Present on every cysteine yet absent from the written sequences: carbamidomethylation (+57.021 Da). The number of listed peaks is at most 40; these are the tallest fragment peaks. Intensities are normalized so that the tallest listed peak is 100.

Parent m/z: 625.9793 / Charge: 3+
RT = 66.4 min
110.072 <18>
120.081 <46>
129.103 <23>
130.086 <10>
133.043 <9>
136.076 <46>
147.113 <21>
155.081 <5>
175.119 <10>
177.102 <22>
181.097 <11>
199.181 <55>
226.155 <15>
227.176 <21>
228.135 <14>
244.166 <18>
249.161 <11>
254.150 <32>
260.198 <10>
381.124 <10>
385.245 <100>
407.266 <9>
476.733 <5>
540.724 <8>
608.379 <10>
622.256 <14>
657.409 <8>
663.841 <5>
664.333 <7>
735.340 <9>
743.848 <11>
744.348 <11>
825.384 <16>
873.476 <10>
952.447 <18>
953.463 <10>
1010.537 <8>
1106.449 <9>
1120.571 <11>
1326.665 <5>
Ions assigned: 147.113 (y1), 260.198 (y2), 407.266 (y3), 657.409 (y5), 873.476 (y7), 1010.537 (y8), 1326.665 (y11), 663.841 (y11²⁺), 743.848 (y12²⁺), 825.384 (y13²⁺), 227.176 (b2), 735.340 (b12²⁺), 129.103 (y1-H2O), 130.086 (y1-NH3), 199.181 (a2), 381.124 (int. YCG), 110.072 (immonium H), 120.081 (immonium F), 133.043 (immonium C(cam)), 136.076 (immonium Y), 744.348 (y12²⁺ isotope)
Candidate peptides:
1) ILYCGVCHTDLHFLK (99%)
Mods: only the fixed ones; Chemical formula: C85H130N22O22S2; Protein: Enoyl reductase (ER) domain-containing protein (A0A3Q7IRF9); Residues: 668-682; Species: Solanum lycopersicum; Order taken from the database: G5-C7, T9-D10, L11-H12

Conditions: Origin (species): Solanum lycopersicum. Stamens ground, lysed in SDT buffer, FASP tryptic digestion, nano-UPLC coupled to Q Exactive Plus orbitrap mass spectrometer. The sample: strain: Micro-Tom; material: stamens from 10 mm floral buds. Proteins were subjected to digestion with trypsin.